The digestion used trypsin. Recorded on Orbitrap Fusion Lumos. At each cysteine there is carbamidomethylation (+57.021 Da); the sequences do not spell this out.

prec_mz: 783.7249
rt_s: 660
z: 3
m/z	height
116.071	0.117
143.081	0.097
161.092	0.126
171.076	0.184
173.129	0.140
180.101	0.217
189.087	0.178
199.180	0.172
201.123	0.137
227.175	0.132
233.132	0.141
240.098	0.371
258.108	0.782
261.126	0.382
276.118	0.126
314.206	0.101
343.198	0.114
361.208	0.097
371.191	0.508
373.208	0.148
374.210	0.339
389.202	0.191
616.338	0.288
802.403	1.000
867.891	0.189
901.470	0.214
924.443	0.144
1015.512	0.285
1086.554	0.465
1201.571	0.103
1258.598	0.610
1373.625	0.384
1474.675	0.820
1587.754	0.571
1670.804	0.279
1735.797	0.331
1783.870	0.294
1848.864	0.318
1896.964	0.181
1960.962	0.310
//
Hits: {"STSIIIM(+15.99)LTDGDANVGESRPEK": 0.99}
Modifications: oxidation on M7 | Monoisotopic mass: 2348.1530 Da | Mass error: -0.0 ppm | Matched intensity: 86% | Backbone bonds with an ion: 16 of 21 | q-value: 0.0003 | Measured neutral mass: 2348.153 Da | Stretches of unproven order: S1-T2, G16-E17, S18-R19, P20-K22
Ions assigned:
802.40 y(7)
1474.68 y(14)
258.11 b(3)-H2O
1258.60 y(12)
1587.75 y(15)
371.19 b(4)-H2O
1086.55 y(10)
1373.63 y(13)
261.13 int IM(+15.99)
374.21 int IIM(+15.99)
1960.96 y(18)
1783.87 y(17)-CH4SO
616.34 y(5)
1015.51 y(9)
1670.80 y(16)-CH4SO
901.47 y(8)
389.20 b(4)
867.89 y(16)²⁺
171.08 b(2)-H2O
1896.96 y(18)-CH4SO
189.09 b(2)
199.18 int II-CO
373.21 y(3)
924.44 y(17)²⁺
233.13 int IM(+15.99)-CO
173.13 int SI-CO
201.12 int SI
227.18 int II
276.12 b(3)
161.09 a(2)
1201.57 y(11)
314.21 int SII
361.21 a(4)